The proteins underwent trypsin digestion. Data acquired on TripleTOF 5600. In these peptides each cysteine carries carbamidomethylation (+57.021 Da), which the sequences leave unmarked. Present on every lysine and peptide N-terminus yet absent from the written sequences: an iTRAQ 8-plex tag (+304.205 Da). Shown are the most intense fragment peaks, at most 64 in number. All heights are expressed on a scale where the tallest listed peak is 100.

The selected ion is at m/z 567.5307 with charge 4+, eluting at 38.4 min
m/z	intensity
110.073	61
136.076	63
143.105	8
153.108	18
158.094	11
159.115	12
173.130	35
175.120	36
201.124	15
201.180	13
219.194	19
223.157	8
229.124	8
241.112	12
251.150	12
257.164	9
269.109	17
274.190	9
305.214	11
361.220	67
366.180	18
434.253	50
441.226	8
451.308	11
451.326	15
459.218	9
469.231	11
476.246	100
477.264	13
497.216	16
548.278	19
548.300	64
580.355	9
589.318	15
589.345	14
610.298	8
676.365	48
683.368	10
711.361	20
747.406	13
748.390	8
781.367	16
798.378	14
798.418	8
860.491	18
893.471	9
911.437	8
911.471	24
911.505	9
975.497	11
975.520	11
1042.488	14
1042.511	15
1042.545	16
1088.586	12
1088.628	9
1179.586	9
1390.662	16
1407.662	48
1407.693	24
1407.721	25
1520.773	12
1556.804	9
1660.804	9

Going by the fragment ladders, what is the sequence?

Taking the precursor at m/z 567.5307 with its charge of 4+, we get a neutral mass of 2266.094 Da.

From a start of water plus a proton (19.018), the y ions read from the C-terminal end:
y1 175.120: +156.102 = R
y2 274.190: +99.070 = V
y3 361.220: +87.030 = S
y4 476.246: +115.026 = D
y6 676.365: +200.119 = a gap (could be L/I + S, or T + V, in either order)
y7 747.406: +71.041 = A
y8 860.491: +113.085 = L/I
y9 975.520: +115.029 = D
y10 1088.586: +113.066 = L/I
y ion 1556.804: +468.218 = a stretch that the mass alone does not identify
MH+ minus the last y ion: 710.30 = a stretch that the mass alone does not identify

b ions: N-terminus first, starting mass one proton (1.007):
b1 434.253: +433.246 = E with the terminal +304.21
b2 548.300: +114.047 = N
b3 711.361: +163.061 = Y
b4 798.378: +87.017 = S
b5 911.471: +113.093 = L/I
b6 1042.511: +131.040 = M
b7 1179.586: +137.075 = H
b9 1407.693: +228.107 = a gap (could be D + L/I, or E + V, or M + P, in either order)
b10 1520.773: +113.080 = L/I

Sequence with mass gaps: ENYSLMHLDLA[200.119 Da]DSVR. Read L as L or I.

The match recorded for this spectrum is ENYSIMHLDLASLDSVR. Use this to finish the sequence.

200.119 = SL (calculated 200.116)
The peptide's calculated mass is 2266.157 Da.

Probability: 99%
Peak annotations: H immonium (110.073), Y immonium (136.076), y1-NH3 (158.094), int SI-CO (173.130), y1 (175.120), int SI (201.124), int HL-CO (223.157), int MH-CO (241.112), int HL (251.150), y2-NH3 (257.164), int MH (269.109), y2 (274.190), cleaved tag (305.214), y3 (361.220), int HLD (366.180), b1 (434.253), y4-NH3 (459.218), y4 (476.246), int MHLD (497.216), b2 (548.300), y6 (676.365), a3 (683.368), b3 (711.361), y7 (747.406), b4-NH3 (781.367), b4 (798.378), y8 (860.491), b5-H2O (893.471), b5 (911.471), y9 (975.520), b6 (1042.511), y10 (1088.586), b7 (1179.586), b9-NH3 (1390.662), b9 (1407.693), b10 (1520.773), y14 (1556.804), b12-H2O (1660.804)